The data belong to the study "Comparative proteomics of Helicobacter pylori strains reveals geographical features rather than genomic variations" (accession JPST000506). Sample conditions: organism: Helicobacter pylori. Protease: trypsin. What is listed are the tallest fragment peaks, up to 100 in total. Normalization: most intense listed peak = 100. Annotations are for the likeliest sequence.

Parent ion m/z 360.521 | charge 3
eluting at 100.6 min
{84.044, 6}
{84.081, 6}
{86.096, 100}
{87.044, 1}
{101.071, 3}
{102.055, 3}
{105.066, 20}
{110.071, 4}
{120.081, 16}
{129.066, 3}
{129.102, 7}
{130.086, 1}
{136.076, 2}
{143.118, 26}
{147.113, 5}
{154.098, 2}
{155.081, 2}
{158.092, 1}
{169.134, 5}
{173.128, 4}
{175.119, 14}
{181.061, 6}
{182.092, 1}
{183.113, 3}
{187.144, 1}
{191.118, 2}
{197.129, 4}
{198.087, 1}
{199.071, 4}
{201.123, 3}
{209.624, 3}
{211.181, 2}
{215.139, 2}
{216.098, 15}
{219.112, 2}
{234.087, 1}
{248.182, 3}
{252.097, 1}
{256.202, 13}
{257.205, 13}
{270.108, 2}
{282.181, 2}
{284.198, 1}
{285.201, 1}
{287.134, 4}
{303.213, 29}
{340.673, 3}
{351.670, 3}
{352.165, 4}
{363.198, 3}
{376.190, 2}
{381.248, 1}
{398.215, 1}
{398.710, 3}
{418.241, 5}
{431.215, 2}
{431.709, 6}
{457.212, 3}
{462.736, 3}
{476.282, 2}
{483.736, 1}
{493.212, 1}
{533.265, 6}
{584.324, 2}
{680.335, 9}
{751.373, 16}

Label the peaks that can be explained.
175.119: y1 +R, 303.213: y2 +K, 418.241: y3 +D, 209.624: y3(2+), 533.265: y4 +D, 680.335: y5 +F, 340.673: y5(2+), 751.373: y6 +A, 376.190: y6(2+), 483.736: y8(2+) +SQ, 201.123: b2 +IS, 158.092: y1-NH3, 285.201: y2-H2O, 431.215: y7-H2O(2+), 431.709: y7-NH3(2+), 183.113: b2-H2O, 173.128: a2, 191.118: int AF-CO, 198.087: int SQ-H2O, 216.098: int SQ, 219.112: int AF, 287.134: int SQA, 84.044: immonium Q-NH3, 84.081: immonium K-NH3, 86.096: immonium L/I, 101.071: immonium Q, 120.081: immonium F

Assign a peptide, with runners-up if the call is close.
ISQAFDDKR, 0.99

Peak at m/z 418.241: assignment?
Ion y3 is the peak at m/z 418.241: the last 3 residues (DKR), charge 1+.

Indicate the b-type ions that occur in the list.
b2.

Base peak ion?
At m/z 86.096: immonium L/I, corresponding to the immonium ion of leucine or isoleucine.